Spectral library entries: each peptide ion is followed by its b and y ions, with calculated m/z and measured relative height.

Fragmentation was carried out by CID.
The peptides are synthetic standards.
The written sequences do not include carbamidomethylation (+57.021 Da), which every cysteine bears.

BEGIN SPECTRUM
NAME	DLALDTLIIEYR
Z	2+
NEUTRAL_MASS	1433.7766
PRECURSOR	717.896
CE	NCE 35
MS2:
(229.118 13) = b2
(300.155 35) = b3
(338.182 34) = y2
(413.239 20) = b4
(467.225 68) = y3
(511.779 1) = y8^2+
(528.266 11) = b5
(568.322 2) = y9^2+
(580.309 100) = y4
(603.840 11) = y10^2+
(629.314 19) = b6
(660.382 1) = y11^2+
(693.393 81) = y5
(742.398 44) = b7
(806.477 22) = y6
(855.482 77) = b8
(907.525 29) = y7
(968.566 52) = b9
(1022.552 75) = y8
(1097.609 22) = b10
(1135.636 31) = y9
(1206.673 17) = y10
(1260.672 9) = b11
(1319.757 1) = y11
END SPECTRUM

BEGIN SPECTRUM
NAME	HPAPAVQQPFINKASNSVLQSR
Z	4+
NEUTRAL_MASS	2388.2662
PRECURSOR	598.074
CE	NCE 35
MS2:
(202.108 1) = b4^2+
(235.119 1) = b2
(237.627 1) = b5^2+
(252.150 1) = y4^2+
(262.151 1) = y2
(287.161 6) = b6^2+
(301.685 1) = y5^2+
(306.156 1) = b3
(345.201 1) = y6^2+
(351.190 17) = b7^2+
(390.210 3) = y3
(402.222 1) = y7^2+
(403.209 1) = b4
(415.219 20) = b8^2+
(439.581 1) = y12^3+
(445.738 1) = y8^2+
(463.746 3) = b9^2+
(474.246 11) = b5
(481.257 1) = y9^2+
(488.604 1) = y13^3+
(500.609 1) = b14^3+
(503.294 13) = y4
(520.955 39) = y14^3+
(529.619 2) = b15^3+
(537.280 3) = b10^2+
(545.304 2) = y10^2+
(563.641 6) = y15^3+
(567.634 2) = b16^3+
(573.314 17) = b6
(602.326 1) = y11^2+
(602.362 1) = y5
(606.327 1) = y16^3+
(629.667 6) = b18^3+
(639.350 1) = y17^3+
(658.868 5) = y12^2+
(663.029 1) = y18^3+
(667.362 1) = b19^3+
(689.394 1) = y6
(695.380 1) = y19^3+
(701.373 5) = b7
(710.048 1) = b20^3+
(714.891 1) = b13^2+
(719.059 2) = y20^3+
(732.402 3) = y13^2+
(739.059 1) = b21^3+
(750.410 1) = b14^2+
(751.410 2) = y21^3+
(780.928 100) = y14^2+
(793.926 2) = b15^2+
(803.437 2) = y7
(829.432 12) = b8
(844.958 12) = y15^2+
(850.947 1) = b16^2+
(890.469 1) = y8
(894.463 2) = b17^2+
(908.987 1) = y16^2+
(943.997 2) = b18^2+
(961.506 1) = y9
(1000.539 1) = b19^2+
(1042.566 1) = y19^2+
(1064.568 1) = b20^2+
(1126.611 1) = y21^2+
END SPECTRUM

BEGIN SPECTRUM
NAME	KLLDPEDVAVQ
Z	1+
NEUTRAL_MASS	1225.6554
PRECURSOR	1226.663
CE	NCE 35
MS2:
(355.270 1) = b3
(416.250 1) = y4
(470.297 8) = b4
(660.320 1) = y6
(696.393 6) = b6
(757.373 41) = y7
(811.420 22) = b7
(872.400 1) = y8
(910.488 33) = b8
(981.525 26) = b9
(985.484 3) = y9
(1080.594 100) = b10
(1098.568 2) = y10
END SPECTRUM

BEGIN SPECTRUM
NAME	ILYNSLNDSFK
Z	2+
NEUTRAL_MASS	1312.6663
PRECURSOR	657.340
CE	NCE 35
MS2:
(227.175 20) = b2
(294.181 3) = y2
(362.187 1) = y6^2+
(381.213 7) = y3
(390.239 7) = b3
(405.703 1) = y7^2+
(462.725 1) = y8^2+
(496.240 7) = y4
(504.282 6) = b4
(544.256 39) = y9^2+
(591.314 6) = b5
(600.798 9) = y10^2+
(610.283 20) = y5
(704.398 4) = b6
(723.367 20) = y6
(810.399 34) = y7
(818.441 2) = b7
(924.442 43) = y8
(933.468 5) = b8
(1020.500 2) = b9
(1087.505 100) = y9
(1167.568 2) = b10
(1200.589 5) = y10
END SPECTRUM

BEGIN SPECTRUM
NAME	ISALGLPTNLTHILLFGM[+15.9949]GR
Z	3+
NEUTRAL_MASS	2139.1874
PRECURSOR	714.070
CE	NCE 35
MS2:
(348.679 1) = y6^2+
(436.197 1) = y4
(461.763 1) = y8^2+
(580.816 1) = y10^2+
(609.846 2) = b12^2+
(694.379 1) = y12^2+
(744.903 1) = y13^2+
(753.451 1) = b8
(779.472 3) = b15^2+
(809.434 7) = y7
(849.972 23) = y15^2+
(853.006 4) = b16^2+
(867.493 1) = b9
(878.482 100) = y16^2+
(881.517 2) = b17^2+
(922.518 2) = y8
(935.024 28) = y17^2+
(970.543 29) = y18^2+
(980.578 1) = b10
(983.545 1) = b19^2+
(1059.577 1) = y9
(1081.625 1) = b11
(1160.625 1) = y10
(1218.684 1) = b12
(1273.708 1) = y11
(1331.768 1) = b13
(1387.751 1) = y12
(1444.852 1) = b14
(1488.799 1) = y13
(1557.936 1) = b15
(1585.852 1) = y14
END SPECTRUM